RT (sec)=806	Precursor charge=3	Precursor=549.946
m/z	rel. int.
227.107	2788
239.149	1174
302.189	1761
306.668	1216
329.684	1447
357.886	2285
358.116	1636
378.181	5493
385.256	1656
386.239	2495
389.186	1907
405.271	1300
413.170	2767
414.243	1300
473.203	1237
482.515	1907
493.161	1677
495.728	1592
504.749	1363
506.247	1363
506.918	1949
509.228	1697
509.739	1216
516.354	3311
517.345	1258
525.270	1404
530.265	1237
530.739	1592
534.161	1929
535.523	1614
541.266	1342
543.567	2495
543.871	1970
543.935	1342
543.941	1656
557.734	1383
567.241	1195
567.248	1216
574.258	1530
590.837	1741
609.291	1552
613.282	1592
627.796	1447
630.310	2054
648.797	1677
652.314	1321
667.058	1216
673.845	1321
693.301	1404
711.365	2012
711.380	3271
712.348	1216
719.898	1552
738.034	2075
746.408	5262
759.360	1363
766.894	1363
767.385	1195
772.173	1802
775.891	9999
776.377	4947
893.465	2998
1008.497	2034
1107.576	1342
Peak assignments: y4 = 516.354, y6 = 746.408, y7 = 893.465, y8 = 1008.497, y8++ = 504.749, y9 = 1107.576, y12++ = 711.365, y13++ = 775.891, b2 = 227.107, b4 = 413.170, b5 = 541.266, b7++ = 378.181, b9++ = 509.228, y3-H2O = 385.256, y3-NH3 = 386.239, y11-H2O++ = 673.845, y13-H2O++ = 766.894, y13-NH3++ = 767.385, b10-H2O++ = 557.734, parent-H2O+++ = 543.941, int(DFDD) = 493.161
Suggested sequence: PEGEKVDFDDIQKK
Est. probability: 0.99
Alternative assignments: n/a
Chemical formula: C72H114N18O26; Backbone bonds with an ion: 9 of 13; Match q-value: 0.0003; Source protein: Troponin T, fast skeletal muscle (Tnnt3, Q9QZ47); Position in protein: 63-76

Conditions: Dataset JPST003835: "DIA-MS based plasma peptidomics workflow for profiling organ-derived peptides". The biological material was derived from Mus musculus. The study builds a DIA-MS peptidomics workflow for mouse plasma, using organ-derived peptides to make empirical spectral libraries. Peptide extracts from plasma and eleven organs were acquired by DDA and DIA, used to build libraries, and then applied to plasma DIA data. Recorded for this sample: material: muscle; extract: endogenous peptide extract. Sample preparation did not include digestion with a protease. Measured on timsTOF HT.